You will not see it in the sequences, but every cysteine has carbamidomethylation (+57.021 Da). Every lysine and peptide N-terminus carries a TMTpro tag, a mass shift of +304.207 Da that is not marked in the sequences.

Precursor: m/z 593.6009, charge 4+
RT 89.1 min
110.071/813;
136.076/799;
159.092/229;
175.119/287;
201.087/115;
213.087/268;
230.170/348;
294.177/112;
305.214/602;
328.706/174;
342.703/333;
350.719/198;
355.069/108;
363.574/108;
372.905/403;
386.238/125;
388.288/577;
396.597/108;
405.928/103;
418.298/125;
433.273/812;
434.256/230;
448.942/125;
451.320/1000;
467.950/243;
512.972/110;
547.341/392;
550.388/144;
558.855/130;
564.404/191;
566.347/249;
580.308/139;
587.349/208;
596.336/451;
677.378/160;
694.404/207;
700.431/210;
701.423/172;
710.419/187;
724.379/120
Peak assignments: 451.320: y1; 566.347: y2; 694.404: y3; 434.256: b1; 547.341: b2; 342.703: b3 2+; 558.855: b4 2+; 372.905: b4 3+; 405.928: b5 3+; 448.942: b6 3+; 701.423: b7 2+; 467.950: b7 3+; 677.378: y3-NH3; 110.071: immonium H; 136.076: immonium Y; 305.214: tag ion
Shortlist:
  ELHKVEGYIQDK - 99%
Molecular formula: C89[13C]21H178N20[15N]6O30
Precursor error: +0.7 ppm
Cleavages seen: 10 of 11
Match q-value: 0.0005
Neutral mass: 2370.374 Da

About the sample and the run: The sample originates from Homo sapiens. Digestion enzyme: trypsin. Instrument: Orbitrap Exploris 480, HCD.